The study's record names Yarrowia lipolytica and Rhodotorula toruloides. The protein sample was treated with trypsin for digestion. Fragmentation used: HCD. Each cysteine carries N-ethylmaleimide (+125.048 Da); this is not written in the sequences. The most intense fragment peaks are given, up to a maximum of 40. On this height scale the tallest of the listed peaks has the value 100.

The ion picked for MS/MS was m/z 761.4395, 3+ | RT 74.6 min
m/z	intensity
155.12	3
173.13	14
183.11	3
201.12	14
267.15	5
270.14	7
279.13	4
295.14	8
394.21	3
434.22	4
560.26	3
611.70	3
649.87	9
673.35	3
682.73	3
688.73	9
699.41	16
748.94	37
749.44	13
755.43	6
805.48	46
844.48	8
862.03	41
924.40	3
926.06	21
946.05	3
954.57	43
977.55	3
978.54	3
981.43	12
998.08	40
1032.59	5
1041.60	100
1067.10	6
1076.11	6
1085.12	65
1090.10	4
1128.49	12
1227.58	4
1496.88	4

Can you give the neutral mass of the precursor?
2281.297 Da, where the mass equals 3 times (m/z − 1.00728).

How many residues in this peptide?
22 residues in total.

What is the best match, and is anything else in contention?
LSSSGQLIVVANRLPVTITADK
Estimated confidence: very high, 99%

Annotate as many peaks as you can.
y4 at 434.22, y8 at 844.48, y12 2+ at 649.87, y13 2+ at 699.41, y14 at 1496.88, y14 2+ at 748.94, y15 2+ at 805.48, y16 2+ at 862.03, y17 2+ at 926.06, y18 2+ at 954.57, y19 2+ at 998.08, y20 2+ at 1041.60, y21 2+ at 1085.12, b2 at 201.12, b6 at 560.26, b7 at 673.35, y18-NH3 2+ at 946.05, y20-H2O 2+ at 1032.59, y21-H2O 2+ at 1076.11, b2-H2O at 183.11, b3-H2O at 270.14, a2 at 173.13, parent-H2O 3+ at 755.43
Likely also present: FFVFGGQTDDGGFK, charge 2, m/z 761.35; its peaks: b2 at 295.14, b3 at 394.21, y9 at 924.40, y10 at 981.43, y11 at 1128.49